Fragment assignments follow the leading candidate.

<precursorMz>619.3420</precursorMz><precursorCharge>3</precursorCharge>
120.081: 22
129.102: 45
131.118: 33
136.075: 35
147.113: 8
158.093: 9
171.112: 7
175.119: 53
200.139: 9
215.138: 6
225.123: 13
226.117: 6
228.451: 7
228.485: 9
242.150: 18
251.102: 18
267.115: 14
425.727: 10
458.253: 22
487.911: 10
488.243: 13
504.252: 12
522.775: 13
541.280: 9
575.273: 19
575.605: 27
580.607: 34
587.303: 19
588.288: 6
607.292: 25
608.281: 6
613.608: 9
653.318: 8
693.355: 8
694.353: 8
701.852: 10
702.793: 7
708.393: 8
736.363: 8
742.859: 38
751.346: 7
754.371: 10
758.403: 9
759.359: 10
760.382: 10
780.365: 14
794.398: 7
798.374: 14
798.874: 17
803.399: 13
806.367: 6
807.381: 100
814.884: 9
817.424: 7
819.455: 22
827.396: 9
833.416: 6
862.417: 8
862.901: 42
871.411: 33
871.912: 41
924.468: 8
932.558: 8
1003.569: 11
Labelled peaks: [(147.11, "y1 +K"), (819.46, "y8"), (932.56, "y9 +I"), (1003.57, "y10 +A"), (708.39, "y14++"), (754.37, "b7"), (924.47, "b9 +VA"), (129.10, "y1-H2O"), (458.25, "y9-NH3++"), (226.12, "b2-NH3"), (736.36, "b7-H2O")]
Possible identities:
- KNPTPESVAIGELKGTSK [0.90]
Chemical formula: C80H138N22O28; Mass error: -0.5 ppm; Share of listed intensity explained: 15%; Backbone bonds with an ion: 6 of 17; Source protein: Rho GTPase-activating protein 19 (ARHGAP19, Q14CB8); Protein's organism: Homo sapiens; Neutral mass: 1855.004 Da; Residues the ladder does not order: K1-T4, P5-S7, G11-S17

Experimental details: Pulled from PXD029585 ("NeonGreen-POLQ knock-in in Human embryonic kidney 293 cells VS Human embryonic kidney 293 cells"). Sample from Homo sapiens. The sample: strain: HEK-293T; material: nuclear extract; extract: mNeonGreen-Trap immunoprecipitation. For digestion, trypsin was used. MS/MS on Orbitrap Exploris 480, fragmentation by HCD.